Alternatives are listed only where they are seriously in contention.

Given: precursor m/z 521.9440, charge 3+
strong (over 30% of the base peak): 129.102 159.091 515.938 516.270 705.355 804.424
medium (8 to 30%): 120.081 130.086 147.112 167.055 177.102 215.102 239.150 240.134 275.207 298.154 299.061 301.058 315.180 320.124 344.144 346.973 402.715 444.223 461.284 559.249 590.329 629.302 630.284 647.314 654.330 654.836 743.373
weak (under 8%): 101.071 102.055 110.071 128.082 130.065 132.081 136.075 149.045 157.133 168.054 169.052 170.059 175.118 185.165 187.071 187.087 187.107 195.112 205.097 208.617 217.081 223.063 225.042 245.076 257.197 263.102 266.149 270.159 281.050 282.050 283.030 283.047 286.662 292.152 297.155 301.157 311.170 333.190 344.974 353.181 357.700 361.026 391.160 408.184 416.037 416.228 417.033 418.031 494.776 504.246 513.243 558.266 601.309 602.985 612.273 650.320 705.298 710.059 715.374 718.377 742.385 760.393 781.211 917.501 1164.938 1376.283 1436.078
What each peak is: 147.112 is y1 +K; 275.207 is y2 +K; 461.284 is y3 +W; 590.329 is y4 +E; 705.355 is y5 +D; 353.181 is y5^2; 804.424 is y6 +V; 402.715 is y6^2; 917.501 is y7 +L; 494.776 is y8^2 +A; 654.330 is y11^2 +GFD; 718.377 is y12^2 +K; 647.314 is b6; 760.393 is b7 +L; 129.102 is y1-H2O; 130.086 is y1-NH3; 257.197 is y2-H2O; 286.662 is y4-H2O^2; 239.150 is b2-H2O; 240.134 is b2-NH3; 120.081 is b2-H2O^2; 297.155 is b3-NH3; 444.223 is b4-NH3; 558.266 is b5-H2O; 559.249 is b5-NH3; 629.302 is b6-H2O; 630.284 is b6-NH3; 742.385 is b7-H2O; 743.373 is b7-NH3; 101.071 is a1; 515.938 is p-H2O^3; 516.270 is p-NH3^3; 177.102 is int. GF-CO; 187.071 is int. DA; 187.107 is int. VD-CO; 205.097 is int. GF; 215.102 is int. VD; 217.081 is int. DE-CO; 245.076 is int. DE; 263.102 is int. FD; 315.180 is int. WK; 320.124 is int. GFD; 333.190 is int. KGF; 344.144 is int. VDE; 391.160 is int. GFDA; 102.055 is immonium E; 159.091 is immonium W; 654.836 is y11^2+i
Candidates:
1) QKGFDALVDEWKK, 0.99
Chemical formula: C72H110N18O21
Matched intensity: 72%
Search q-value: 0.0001
Observed mass: 1562.810 Da
Order not shown by the fragments: G3-D5

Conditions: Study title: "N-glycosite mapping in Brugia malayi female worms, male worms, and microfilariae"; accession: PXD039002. The specimen is from Brugia malayi. Recorded for this sample: material: whole worms; time: adult male; treatment: PNGase F deglycosylation in 18O water; extract: total tryptic peptides (no enrichment). The peptides come from proteins digested with trypsin. Instrument | Q Exactive.